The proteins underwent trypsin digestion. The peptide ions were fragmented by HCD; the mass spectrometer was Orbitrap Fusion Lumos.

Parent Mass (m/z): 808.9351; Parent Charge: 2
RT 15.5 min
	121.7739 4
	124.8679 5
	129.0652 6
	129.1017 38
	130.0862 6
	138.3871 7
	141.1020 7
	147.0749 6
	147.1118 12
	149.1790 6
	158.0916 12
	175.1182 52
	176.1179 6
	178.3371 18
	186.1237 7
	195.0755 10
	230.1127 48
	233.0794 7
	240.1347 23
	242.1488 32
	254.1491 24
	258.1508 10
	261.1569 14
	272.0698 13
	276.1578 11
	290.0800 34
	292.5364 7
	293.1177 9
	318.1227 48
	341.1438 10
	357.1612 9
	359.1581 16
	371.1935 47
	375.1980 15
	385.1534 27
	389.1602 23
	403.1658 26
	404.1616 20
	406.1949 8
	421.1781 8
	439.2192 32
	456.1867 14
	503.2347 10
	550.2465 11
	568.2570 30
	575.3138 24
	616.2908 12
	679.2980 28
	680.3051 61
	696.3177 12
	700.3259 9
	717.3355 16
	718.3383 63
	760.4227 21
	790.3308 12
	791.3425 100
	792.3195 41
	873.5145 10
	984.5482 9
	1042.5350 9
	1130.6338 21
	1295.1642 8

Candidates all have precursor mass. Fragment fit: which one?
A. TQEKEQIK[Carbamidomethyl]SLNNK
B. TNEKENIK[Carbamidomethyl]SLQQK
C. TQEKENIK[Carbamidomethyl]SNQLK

(A)

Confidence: fairly high, 90%
Fragment annotation: 129.1017: y1-18; 130.0862: y1-17; 147.1118: y1; 230.1127: b2; 261.1569: y2; 341.1438: b3-18; 359.1581: b3; 375.1980: y3; 575.3138: y5; 616.2908: b5; 760.4227: y6; 873.5145: y7; 984.5482: y8-17; 1042.5350: b8; 1130.6338: y9